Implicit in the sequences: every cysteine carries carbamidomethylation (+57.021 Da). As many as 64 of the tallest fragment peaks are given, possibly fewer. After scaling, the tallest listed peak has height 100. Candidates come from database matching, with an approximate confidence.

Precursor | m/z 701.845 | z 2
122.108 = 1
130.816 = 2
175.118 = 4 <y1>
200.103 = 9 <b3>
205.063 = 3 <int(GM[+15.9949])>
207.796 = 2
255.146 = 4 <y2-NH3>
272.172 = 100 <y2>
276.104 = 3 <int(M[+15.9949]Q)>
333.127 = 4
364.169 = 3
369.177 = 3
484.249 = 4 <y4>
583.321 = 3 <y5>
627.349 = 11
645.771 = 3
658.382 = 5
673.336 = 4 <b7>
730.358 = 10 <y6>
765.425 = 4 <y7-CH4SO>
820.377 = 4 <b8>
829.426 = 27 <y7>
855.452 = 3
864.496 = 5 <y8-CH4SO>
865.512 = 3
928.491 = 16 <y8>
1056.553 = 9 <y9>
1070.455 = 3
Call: AAGM[+15.9949]QVVM[+15.9949]VPDPR
ID confidence: 99%
Calculated mass: 1401.6745 Da
Explained intensity: 83%
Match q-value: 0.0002
Neutral mass: 1401.675 Da

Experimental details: Species listed for the study: Spodoptera frugiperda and Trichoplusia ni. Experimental condition: strain: High Five; material: cells; extract: tryptic peptides, high pH reversed-phase prefractionated; method: MaxQuant Andromeda peak list, HCD FTMS. The protease here was trypsin. The software merged each recognised isotope cluster into one peak at charge 1.